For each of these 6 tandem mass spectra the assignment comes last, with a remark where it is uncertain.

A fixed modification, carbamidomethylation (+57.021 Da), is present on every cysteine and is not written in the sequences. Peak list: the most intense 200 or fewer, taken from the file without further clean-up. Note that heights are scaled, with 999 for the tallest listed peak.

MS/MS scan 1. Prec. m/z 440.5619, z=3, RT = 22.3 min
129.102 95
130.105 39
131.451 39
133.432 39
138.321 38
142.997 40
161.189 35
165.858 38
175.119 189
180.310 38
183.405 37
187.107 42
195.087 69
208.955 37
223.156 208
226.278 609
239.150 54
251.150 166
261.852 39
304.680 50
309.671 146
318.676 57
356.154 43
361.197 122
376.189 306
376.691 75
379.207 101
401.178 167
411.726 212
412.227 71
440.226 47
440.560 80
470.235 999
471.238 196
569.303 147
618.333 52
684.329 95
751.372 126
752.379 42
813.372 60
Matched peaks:
m/z 470.235: y4
m/z 376.189: b6(2+)
m/z 223.156: a2
m/z 471.238: y4 iso1
m/z 175.119: y1
m/z 251.150: b2
m/z 569.303: y5
m/z 309.671: b5-18(2+)
m/z 751.372: b6
m/z 361.197: b3-18
m/z 379.207: b3
m/z 684.329: y6
m/z 440.560: parent(3+)
m/z 376.691: b6(2+) iso1
m/z 813.372: y7
m/z 318.676: b5(2+)
m/z 618.333: b5-18
m/z 356.154: y3-17
m/z 752.379: b6 iso1
Best match: HIQKEDVPS[Dehydrated]ER
Est. probability: 55%
Other candidates: HIQKEDVPSE[Dehydrated]R (confidence 35%)
Neutral mass: 1318.664 Da

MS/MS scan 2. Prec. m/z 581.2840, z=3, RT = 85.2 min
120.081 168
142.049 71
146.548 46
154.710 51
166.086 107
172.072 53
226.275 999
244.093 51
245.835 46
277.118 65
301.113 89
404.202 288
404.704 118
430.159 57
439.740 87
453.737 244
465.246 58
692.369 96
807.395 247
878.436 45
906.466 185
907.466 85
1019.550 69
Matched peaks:
m/z 404.202: y7(2+)
m/z 807.395: y7
m/z 453.737: y8(2+)
m/z 906.466: y8
m/z 404.704: y7(2+) iso1
m/z 907.466: y8 iso1
Best match: GADVIYTDVWASMGQK at M+1
Est. probability: 60%
Neutral mass: 1740.830 Da (M+1 peak)

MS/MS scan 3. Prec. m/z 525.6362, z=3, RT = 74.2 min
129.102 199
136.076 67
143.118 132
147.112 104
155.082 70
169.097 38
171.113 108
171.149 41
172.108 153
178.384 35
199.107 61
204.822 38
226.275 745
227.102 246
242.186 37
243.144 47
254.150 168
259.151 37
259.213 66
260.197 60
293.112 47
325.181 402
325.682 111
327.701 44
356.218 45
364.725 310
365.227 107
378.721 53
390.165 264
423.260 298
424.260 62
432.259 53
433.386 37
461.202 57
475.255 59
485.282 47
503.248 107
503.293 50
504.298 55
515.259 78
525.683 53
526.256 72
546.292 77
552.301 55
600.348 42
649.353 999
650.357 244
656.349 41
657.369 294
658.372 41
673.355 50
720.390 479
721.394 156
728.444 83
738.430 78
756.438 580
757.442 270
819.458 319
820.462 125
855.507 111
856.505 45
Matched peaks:
m/z 649.353: y5
m/z 756.438: b7
m/z 720.390: y6
m/z 325.181: y5(2+)
m/z 819.458: y7
m/z 423.260: y3
m/z 657.369: b6
m/z 757.442: b7 iso1
m/z 390.165: internal-PEY
m/z 227.102: internal-PE
m/z 650.357: y5 iso1
m/z 129.102: y1-18
m/z 254.150: internal-PGV
m/z 721.394: y6 iso1
m/z 143.118: internal-VA-28
m/z 820.462: y7 iso1
m/z 855.507: b8
m/z 325.682: y5(2+) iso1
m/z 171.113: internal-VA
m/z 503.248: internal-PEYL
m/z 147.112: y1
m/z 728.444: a7
m/z 738.430: b7-18
m/z 155.082: internal-PG
m/z 136.076: immonium Y
m/z 424.260: y3 iso1
m/z 199.107: internal-PE-28
m/z 260.197: y2
m/z 461.202: internal-APEY
m/z 552.301: y4
m/z 378.721: b7(2+)
m/z 432.259: b3
m/z 503.293: b4
m/z 485.282: b4-18
m/z 293.112: internal-EY
m/z 243.144: b4-18(2+)
m/z 856.505: b8 iso1
m/z 600.348: b5
m/z 658.372: b6 iso1
m/z 169.097: internal-AP
m/z 242.186: b2
Best match: KLW[Trp->Kynurenin]APGVVAPEYLK
Est. probability: 90%
Chemical formula: C76H119N17O19; Cleavages seen: 12 of 13; Neutral mass: 1573.887 Da

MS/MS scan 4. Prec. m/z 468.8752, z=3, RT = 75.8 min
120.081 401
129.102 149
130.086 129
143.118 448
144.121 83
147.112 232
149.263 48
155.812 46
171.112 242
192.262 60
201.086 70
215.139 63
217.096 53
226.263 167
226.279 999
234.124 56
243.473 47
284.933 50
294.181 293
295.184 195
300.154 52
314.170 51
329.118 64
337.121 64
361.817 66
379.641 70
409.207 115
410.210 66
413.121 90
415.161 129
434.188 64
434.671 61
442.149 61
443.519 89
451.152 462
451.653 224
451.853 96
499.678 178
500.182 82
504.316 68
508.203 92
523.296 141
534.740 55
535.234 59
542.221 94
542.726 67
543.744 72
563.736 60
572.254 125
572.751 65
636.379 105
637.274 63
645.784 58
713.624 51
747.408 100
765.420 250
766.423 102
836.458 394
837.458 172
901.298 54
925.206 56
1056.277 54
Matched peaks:
m/z 120.081: immonium F
m/z 294.181: y2
m/z 147.112: y1
m/z 129.102: y1-18
m/z 130.086: y1-17
m/z 572.254: y10(2+)
m/z 543.744: y9(2+)
m/z 504.316: y4
m/z 572.751: y10(2+) iso1
m/z 637.274: y11-17(2+)
m/z 563.736: y10-17(2+)
m/z 535.234: y9-17(2+)
m/z 645.784: y11(2+)
m/z 234.124: a2
m/z 534.740: y9-18(2+)
m/z 901.298: b8
Best match: NFGSVNEDPIFK plus a calcium ion in place of two protons (+37.947 Da), site not determined
Est. probability: 90%
Neutral mass: 1403.604 Da

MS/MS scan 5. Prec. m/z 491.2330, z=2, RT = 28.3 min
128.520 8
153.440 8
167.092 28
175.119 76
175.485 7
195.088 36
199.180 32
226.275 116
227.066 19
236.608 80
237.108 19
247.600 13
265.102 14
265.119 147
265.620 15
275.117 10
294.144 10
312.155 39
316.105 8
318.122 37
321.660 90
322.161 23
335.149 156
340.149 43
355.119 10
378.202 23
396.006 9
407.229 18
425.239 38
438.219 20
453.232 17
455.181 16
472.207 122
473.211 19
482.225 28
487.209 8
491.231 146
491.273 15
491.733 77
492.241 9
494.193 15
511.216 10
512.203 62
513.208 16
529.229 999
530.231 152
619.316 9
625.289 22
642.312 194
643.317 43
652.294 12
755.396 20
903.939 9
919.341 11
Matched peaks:
m/z 529.229: y4
m/z 642.312: y5
m/z 335.149: y2
m/z 530.231: y4 iso1
m/z 265.119: y4(2+)
m/z 491.231: parent(2+)
m/z 472.207: y3
m/z 321.660: y5(2+)
m/z 491.733: parent(2+) iso1
m/z 175.119: y1
m/z 512.203: y4-17
m/z 340.149: b3
m/z 643.317: y5 iso1
m/z 312.155: a3
m/z 425.239: a4
m/z 318.122: y2-17
m/z 195.088: internal-GH
m/z 167.092: internal-GH-28
m/z 482.225: parent-18(2+)
m/z 322.161: y5(2+) iso1
m/z 378.202: y6(2+)
m/z 625.289: y5-17
m/z 755.396: y6
m/z 227.066: b2
m/z 473.211: y3 iso1
m/z 453.232: b4
m/z 513.208: y4-17 iso1
m/z 455.181: y3-17
m/z 265.620: y4(2+) iso1
m/z 511.216: y4-18
m/z 355.119: internal-GHC
Best match: [Glu->pyro-Glu]-EDLIGHCR
Est. probability: 75%
Neutral mass: 980.451 Da

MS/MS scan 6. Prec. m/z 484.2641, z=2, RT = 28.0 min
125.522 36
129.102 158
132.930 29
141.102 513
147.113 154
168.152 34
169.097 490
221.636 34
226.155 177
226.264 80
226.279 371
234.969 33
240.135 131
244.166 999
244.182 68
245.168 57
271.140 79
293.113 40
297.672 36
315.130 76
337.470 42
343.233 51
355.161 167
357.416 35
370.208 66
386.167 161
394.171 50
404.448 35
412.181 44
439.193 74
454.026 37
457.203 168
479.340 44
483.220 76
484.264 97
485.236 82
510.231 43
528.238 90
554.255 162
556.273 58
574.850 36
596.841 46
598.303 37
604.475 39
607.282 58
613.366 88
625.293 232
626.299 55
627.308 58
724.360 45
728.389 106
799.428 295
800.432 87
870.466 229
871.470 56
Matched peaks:
m/z 244.166: y2
m/z 141.102: a2
m/z 169.097: b2
m/z 799.428: y9
m/z 625.293: b8
m/z 870.466: y10
m/z 226.155: y2-18
m/z 355.161: b4
m/z 554.255: b7
m/z 129.102: y1-18
m/z 147.113: y1
m/z 240.135: b3
m/z 728.389: y8
m/z 484.264: parent(2+)
m/z 613.366: y7
m/z 800.432: y9 iso1
m/z 271.140: internal-GAAA
m/z 315.130: internal-AADG
m/z 607.282: b8-18
m/z 245.168: y2 iso1
m/z 871.470: y10 iso1
m/z 626.299: b8 iso1
m/z 343.233: y3
m/z 394.171: b5-18
m/z 724.360: b9
m/z 412.181: b5
Best match: PAADGAAAVPK
Est. probability: 99%
Chemical formula: C42H70N12O14; Cleavages seen: 9 of 10; Neutral mass: 966.514 Da

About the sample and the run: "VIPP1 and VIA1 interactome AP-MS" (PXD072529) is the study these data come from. Organisms in this study: Synechocystis sp. PCC 6803 and Chlamydomonas reinhardtii. The study identifies interaction partners of the chloroplast protein VIA1 and the thylakoid remodelling factor VIPP1, using FLAG and anti-VIPP1 co-immunoprecipitation with mass spectrometry in Chlamydomonas reinhardtii under standard and high light, in wild type and via1 backgrounds, with bead-only or untagged controls. A FLAG IP of a tagged VIA1 ortholog in Synechocystis sp. PCC 6803 tests conservation. The sample: extract: co-immunoprecipitation eluate, in-gel trypsin digest. Proteolytic enzyme: trypsin. The fragments were produced by HCD.